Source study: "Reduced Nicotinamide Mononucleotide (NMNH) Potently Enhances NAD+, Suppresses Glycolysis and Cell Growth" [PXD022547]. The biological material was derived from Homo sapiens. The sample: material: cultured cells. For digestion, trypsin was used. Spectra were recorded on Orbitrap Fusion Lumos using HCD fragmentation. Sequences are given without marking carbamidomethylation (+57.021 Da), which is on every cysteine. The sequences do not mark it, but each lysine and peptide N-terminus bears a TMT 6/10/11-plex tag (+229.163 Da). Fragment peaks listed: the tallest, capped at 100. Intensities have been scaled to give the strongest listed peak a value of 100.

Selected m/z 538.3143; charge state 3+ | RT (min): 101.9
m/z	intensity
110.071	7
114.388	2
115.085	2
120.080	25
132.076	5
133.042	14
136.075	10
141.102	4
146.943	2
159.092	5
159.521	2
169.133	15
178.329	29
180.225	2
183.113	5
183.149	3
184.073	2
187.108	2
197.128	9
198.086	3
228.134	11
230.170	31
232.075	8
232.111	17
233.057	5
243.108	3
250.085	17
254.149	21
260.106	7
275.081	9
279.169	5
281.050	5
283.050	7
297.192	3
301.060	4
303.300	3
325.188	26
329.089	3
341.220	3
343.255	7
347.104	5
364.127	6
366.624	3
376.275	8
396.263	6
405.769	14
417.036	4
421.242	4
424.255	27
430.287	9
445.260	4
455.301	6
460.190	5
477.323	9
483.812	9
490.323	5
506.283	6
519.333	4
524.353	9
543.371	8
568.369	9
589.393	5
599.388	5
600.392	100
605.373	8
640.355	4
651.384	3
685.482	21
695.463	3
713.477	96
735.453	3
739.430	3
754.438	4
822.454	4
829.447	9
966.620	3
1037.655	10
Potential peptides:
1) ISLGLPVGAVINCA: 99%
Mods: only the fixed ones
Elemental formula: C69[13C]4H126N17[15N]O20S
Precursor error: -0.6 ppm
Explained intensity: 55%
Bonds covered: 9 of 13
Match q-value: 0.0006
From protein: Large ribosomal subunit protein uL14 (RPL23, P62829)
Position in protein: 16-29
Species: Homo sapiens
Peptide ends: one end was not made by the enzyme
Annotation: [(133.04, "Imm-C(cam)"), (228.13, "int. VGA"), (230.17, "intact tag"), (232.08, "y2-H2O"), (250.09, "y2"), (254.15, "int. PVG"), (325.19, "int. PVGA"), (341.22, "int. GAVI"), (343.26, "b1"), (347.10, "y3-NH3"), (364.13, "y3"), (424.26, "int. PVGAV"), (430.29, "b2"), (460.19, "y4-NH3"), (543.37, "b3"), (600.39, "b4"), (685.48, "a5"), (695.46, "b5-H2O"), (713.48, "b5"), (966.62, "b8"), (1037.66, "b9")]